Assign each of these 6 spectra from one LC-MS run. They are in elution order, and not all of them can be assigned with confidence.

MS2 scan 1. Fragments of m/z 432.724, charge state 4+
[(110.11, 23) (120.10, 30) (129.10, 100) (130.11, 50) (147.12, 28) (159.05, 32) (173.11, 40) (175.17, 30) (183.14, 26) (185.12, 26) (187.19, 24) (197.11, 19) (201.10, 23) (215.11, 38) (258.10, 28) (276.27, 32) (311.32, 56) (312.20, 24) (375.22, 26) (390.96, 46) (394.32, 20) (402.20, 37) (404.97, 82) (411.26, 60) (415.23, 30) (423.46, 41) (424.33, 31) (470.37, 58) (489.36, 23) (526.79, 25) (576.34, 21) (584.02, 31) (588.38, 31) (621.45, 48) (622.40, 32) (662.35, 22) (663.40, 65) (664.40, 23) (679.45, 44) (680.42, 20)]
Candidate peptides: no confident match
Observed mass: 1726.867 Da

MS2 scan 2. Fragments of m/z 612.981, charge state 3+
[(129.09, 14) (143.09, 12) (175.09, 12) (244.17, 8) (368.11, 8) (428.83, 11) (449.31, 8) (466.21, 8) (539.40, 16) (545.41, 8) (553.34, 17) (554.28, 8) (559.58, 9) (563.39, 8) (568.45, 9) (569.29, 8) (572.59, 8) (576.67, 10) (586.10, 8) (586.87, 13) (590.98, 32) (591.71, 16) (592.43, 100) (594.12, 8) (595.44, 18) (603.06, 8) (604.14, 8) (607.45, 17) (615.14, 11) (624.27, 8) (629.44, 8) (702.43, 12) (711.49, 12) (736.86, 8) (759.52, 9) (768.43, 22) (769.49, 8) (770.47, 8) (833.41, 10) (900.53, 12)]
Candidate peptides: unidentified
Observed mass: 1835.921 Da

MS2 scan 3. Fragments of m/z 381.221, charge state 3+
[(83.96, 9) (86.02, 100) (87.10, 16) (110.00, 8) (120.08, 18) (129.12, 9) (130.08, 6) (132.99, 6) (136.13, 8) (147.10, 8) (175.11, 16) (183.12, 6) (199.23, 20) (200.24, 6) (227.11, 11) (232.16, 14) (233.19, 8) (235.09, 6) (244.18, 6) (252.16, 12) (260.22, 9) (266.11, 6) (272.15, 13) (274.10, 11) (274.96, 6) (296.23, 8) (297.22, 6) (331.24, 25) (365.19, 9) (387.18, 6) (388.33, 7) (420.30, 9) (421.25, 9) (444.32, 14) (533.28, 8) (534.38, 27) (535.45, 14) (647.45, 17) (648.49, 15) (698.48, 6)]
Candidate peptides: {"NHLYGLLVGR": 0.90}
Molecular formula: C52H84N16O13 | Explained intensity: 43% | Observed mass: 1140.641 Da
Fragment matches:
[(83.96, 9)(n/a) (86.02, 100)(imm(L/I)) (87.10, 16)(n/a) (110.00, 8)(imm(H)) (120.08, 18)(n/a) (129.12, 9)(n/a) (130.08, 6)(n/a) (132.99, 6)(n/a) (136.13, 8)(imm(Y)) (147.10, 8)(n/a) (175.11, 16)(y1) (183.12, 6)(b3 2+) (199.23, 20)(n/a) (200.24, 6)(n/a) (227.11, 11)(n/a) (232.16, 14)(y2) (233.19, 8)(n/a) (235.09, 6)(b2-NH3) (244.18, 6)(n/a) (252.16, 12)(b2) (260.22, 9)(n/a) (266.11, 6)(n/a) (272.15, 13)(n/a) (274.10, 11)(n/a) (274.96, 6)(n/a) (296.23, 8)(n/a) (297.22, 6)(n/a) (331.24, 25)(y3) (365.19, 9)(b3) (387.18, 6)(n/a) (388.33, 7)(n/a) (420.30, 9)(n/a) (421.25, 9)(n/a) (444.32, 14)(y4) (533.28, 8)(n/a) (534.38, 27)(n/a) (535.45, 14)(n/a) (647.45, 17)(n/a) (648.49, 15)(n/a) (698.48, 6)(b6)]

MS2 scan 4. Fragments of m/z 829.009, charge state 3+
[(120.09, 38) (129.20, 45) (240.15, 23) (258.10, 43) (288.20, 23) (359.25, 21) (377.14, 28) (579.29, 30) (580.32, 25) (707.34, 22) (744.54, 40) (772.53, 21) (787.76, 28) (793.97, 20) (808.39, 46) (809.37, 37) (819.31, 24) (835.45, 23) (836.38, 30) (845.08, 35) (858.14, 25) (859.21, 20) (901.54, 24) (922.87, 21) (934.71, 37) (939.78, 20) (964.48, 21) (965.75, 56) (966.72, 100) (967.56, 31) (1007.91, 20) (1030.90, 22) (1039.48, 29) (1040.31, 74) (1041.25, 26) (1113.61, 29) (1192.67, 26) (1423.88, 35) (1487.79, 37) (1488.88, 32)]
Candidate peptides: unidentified
Observed mass: 2484.005 Da

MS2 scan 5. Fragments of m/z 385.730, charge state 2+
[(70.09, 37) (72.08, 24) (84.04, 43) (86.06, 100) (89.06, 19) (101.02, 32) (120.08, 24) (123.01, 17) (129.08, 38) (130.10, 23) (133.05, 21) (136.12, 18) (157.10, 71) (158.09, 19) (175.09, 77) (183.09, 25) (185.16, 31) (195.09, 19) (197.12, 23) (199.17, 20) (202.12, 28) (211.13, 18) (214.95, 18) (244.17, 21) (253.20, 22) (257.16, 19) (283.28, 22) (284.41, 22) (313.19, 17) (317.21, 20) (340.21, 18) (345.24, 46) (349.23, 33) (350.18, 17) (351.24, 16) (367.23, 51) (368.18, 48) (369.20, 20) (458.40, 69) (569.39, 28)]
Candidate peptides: unidentified
Observed mass: 769.445 Da

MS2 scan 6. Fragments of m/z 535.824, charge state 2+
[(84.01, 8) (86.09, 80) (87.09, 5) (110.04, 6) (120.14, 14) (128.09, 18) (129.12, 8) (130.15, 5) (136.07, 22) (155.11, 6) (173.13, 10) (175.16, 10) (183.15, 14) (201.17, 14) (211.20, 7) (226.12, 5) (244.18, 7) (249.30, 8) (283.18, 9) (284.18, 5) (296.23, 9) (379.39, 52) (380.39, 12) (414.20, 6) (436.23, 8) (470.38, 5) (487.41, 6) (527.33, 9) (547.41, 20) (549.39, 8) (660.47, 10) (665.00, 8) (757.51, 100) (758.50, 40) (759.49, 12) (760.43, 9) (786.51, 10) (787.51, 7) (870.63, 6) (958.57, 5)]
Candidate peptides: {"LSIPIC(cam)VLR": 0.95}
Molecular formula: C48H87N13O12S | Explained intensity: 48% | Observed mass: 1069.633 Da
Fragment matches:
[(84.01, 8)(n/a) (86.09, 80)(n/a) (87.09, 5)(n/a) (110.04, 6)(n/a) (120.14, 14)(n/a) (128.09, 18)(n/a) (129.12, 8)(n/a) (130.15, 5)(n/a) (136.07, 22)(n/a) (155.11, 6)(n/a) (173.13, 10)(a2) (175.16, 10)(y1) (183.15, 14)(b2-H2O) (201.17, 14)(b2) (211.20, 7)(n/a) (226.12, 5)(n/a) (244.18, 7)(n/a) (249.30, 8)(n/a) (283.18, 9)(n/a) (284.18, 5)(n/a) (296.23, 9)(b3-H2O) (379.39, 52)(y6 2+) (380.39, 12)(n/a) (414.20, 6)(n/a) (436.23, 8)(n/a) (470.38, 5)(y8-H2O 2+) (487.41, 6)(n/a) (527.33, 9)(n/a) (547.41, 20)(y4) (549.39, 8)(n/a) (660.47, 10)(y5) (665.00, 8)(n/a) (757.51, 100)(y6) (758.50, 40)(y6 isotope) (759.49, 12)(n/a) (760.43, 9)(n/a) (786.51, 10)(n/a) (787.51, 7)(n/a) (870.63, 6)(y7) (958.57, 5)(n/a)]

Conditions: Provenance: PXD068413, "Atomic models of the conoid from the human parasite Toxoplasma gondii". Sample: Toxoplasma gondii. Protease: trypsin. Measurements were performed with Orbitrap Eclipse as the instrument. Fragments were measured at unit resolution, so match them within 0.5 m/z.